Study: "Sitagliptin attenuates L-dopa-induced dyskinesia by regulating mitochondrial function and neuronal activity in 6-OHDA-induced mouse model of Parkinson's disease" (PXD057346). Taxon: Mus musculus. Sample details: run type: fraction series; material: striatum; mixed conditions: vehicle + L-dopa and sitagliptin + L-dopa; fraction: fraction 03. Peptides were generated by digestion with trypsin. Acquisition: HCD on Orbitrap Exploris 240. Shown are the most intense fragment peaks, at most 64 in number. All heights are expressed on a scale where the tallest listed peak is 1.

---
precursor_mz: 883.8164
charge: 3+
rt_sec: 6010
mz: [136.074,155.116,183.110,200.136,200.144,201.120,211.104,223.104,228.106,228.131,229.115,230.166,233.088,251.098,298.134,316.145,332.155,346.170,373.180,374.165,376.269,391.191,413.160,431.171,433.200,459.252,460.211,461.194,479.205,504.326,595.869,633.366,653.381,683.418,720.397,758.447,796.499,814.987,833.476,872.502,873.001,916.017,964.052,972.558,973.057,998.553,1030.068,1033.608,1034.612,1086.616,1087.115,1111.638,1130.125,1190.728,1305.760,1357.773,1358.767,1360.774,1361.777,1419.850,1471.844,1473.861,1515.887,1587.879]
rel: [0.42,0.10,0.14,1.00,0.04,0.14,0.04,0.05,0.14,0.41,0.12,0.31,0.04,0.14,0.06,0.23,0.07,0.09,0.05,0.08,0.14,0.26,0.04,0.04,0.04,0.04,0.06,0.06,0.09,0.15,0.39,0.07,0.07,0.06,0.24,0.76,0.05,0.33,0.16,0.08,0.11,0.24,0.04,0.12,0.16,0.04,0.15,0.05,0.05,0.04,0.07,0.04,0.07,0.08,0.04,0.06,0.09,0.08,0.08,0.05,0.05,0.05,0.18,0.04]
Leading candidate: NLYSLDLSDLPLDK[+229.1629]LSEQK[+229.1629], probability 99%
Chemical formula: C113[13C]8H199N25[15N]2O38
Calculated mass: 2648.4678 Da
Share of listed intensity explained: 86%
Cleavages seen: 16 of 18
Source protein: Ral GTPase-activating protein subunit alpha-1 (Ralgapa1, Q6GYP7)
Species: Mus musculus
Residues whose order the peaks leave open: N1-L2, P11-L12
Peak assignments: imm. Y = 136.074; internal SL-H2O = 183.110; a2 = 200.136; internal SL = 201.120; b2-NH3 = 211.104; internal YS-CO = 223.104; b2 = 228.131; internal LD = 229.115; cleaved tag = 230.166; internal YS-H2O = 233.088; internal YS = 251.098; internal SLD-H2O = 298.134; internal SLD = 316.145; b3-H2O = 373.180; b3-NH3 = 374.165; y1 = 376.269; b3 = 391.191; internal DLSD = 431.171; b4-H2O = 460.211; b4-NH3 = 461.194; internal YSLD = 479.205; y2 = 504.326; y6^2 = 595.869; y3 = 633.366; y7^2 = 653.381; internal PLDK[+229.1629] = 683.418; y4 = 720.397; y9^2 = 758.447; internal PLDK[+229.1629]L = 796.499; y10^2 = 814.987; y5 = 833.476; y11^2 = 872.502; y11^2 13C = 873.001; y12^2 = 916.017; y13-NH3^2 = 964.052; y13^2 = 972.558; y13^2 13C = 973.057; y14^2 = 1030.068; y15^2 = 1086.616; y15^2 13C = 1087.115; y16^2 = 1130.125; y6 = 1190.728; y7 = 1305.760; y9 = 1515.887